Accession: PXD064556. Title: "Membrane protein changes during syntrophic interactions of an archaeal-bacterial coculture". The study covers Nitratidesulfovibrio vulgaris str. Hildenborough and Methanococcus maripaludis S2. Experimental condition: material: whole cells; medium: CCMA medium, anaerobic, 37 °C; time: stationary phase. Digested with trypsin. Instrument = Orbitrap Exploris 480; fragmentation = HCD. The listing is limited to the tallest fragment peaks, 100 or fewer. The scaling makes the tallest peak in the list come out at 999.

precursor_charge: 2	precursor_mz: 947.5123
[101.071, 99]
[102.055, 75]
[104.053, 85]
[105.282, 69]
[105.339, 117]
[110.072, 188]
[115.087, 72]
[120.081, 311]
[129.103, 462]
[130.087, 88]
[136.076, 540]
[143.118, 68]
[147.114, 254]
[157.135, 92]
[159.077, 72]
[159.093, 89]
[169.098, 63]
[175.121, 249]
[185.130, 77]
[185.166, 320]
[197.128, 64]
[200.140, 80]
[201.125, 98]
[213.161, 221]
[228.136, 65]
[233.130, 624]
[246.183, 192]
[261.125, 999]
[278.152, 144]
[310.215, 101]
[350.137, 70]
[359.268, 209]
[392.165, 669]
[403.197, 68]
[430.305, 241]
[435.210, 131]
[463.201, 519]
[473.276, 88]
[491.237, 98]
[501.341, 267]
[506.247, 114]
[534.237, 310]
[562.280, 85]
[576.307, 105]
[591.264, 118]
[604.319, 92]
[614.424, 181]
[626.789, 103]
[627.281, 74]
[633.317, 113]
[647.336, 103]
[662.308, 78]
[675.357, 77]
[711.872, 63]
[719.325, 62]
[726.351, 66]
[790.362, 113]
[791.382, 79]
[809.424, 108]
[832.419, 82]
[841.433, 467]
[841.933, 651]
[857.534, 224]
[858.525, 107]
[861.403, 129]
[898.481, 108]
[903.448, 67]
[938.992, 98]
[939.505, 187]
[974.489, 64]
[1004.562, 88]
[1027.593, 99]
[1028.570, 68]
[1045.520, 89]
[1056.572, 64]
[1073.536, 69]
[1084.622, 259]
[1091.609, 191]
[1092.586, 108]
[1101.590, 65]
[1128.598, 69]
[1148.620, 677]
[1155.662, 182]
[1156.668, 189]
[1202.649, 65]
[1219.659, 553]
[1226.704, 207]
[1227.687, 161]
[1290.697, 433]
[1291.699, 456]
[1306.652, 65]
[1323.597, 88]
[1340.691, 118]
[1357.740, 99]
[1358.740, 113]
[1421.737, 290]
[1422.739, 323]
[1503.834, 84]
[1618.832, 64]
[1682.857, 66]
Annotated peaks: 104.053 = imm(M), 129.103 = y1-H2O, 130.087 = y1-NH3, 136.076 = imm(Y), 147.114 = y1, 159.093 = imm(W), 185.166 = a2, 213.161 = b2, 246.183 = y2, 310.215 = b3, 359.268 = y3, 392.165 = PYM internal, 430.305 = y4, 463.201 = PYMA internal, 473.276 = b4, 501.341 = y5, 534.237 = PYMAA internal, 591.264 = PYMAAG internal, 604.319 = b5, 614.424 = y6, 675.357 = b6, 832.419 = y16-H2O++, 841.433 = y16++, 841.933 = y16++ isotope, 857.534 = y8, 938.992 = precursor-NH3++, 1004.562 = y9, 1027.593 = y10-CH4SO, 1084.622 = y11-CH4SO, 1148.620 = y11, 1155.662 = y12-CH4SO, 1156.668 = y12-CH4SO isotope, 1219.659 = y12, 1226.704 = y13-CH4SO, 1290.697 = y13, 1291.699 = y13 isotope, 1357.740 = y14-CH4SO, 1358.740 = y14-CH4SO isotope, 1421.737 = y14, 1422.739 = y14 isotope
Hits: {"VLPYMAAGSM[+15.9949]GWLAALVK": "99%"}
Modified residues: oxidation on M10
Chemical formula: C88H140N20O22S2
Precursor mass error: +11.0 ppm
Bond coverage: 14 of 17
Order not fixed by the main ion series: V1-L2, G8-S9, G11-W12